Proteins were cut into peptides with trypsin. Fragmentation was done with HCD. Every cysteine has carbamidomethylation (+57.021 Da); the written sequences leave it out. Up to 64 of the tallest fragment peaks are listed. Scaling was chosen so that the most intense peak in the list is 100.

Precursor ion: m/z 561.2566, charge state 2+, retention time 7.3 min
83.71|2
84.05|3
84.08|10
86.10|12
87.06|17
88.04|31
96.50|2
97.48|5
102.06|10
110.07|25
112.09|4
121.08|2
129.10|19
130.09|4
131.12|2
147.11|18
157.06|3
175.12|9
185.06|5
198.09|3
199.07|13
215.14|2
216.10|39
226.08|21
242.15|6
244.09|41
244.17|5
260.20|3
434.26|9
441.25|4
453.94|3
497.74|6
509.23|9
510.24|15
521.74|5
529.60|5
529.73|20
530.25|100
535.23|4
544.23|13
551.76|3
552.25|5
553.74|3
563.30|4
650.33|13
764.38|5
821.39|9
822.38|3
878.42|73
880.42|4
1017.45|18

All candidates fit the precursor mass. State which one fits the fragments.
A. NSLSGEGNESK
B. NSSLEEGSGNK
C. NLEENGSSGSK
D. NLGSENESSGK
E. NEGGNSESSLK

NEGGNSESSLK, listed as E. Count of matched b and y ions: 1 for A, 1 for B, 1 for C, 1 for D and 9 for E.

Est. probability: 0.99
Annotated peaks:
y_1 147.11
y_2 260.20
y_4 434.26
y_5 563.30
y_6 650.33
y_7 764.38
y_8 821.39
y_9 878.42
b_2 244.09
y_1-H2O 129.10
y_1-NH3 130.09
b_2-H2O 226.08
a_1 87.06
a_2 216.10
parent-H2O^2+ 552.25
Imm-E-H2O 84.05
Imm-K-NH3 84.08
Imm-L/I 86.10
Imm-E 102.06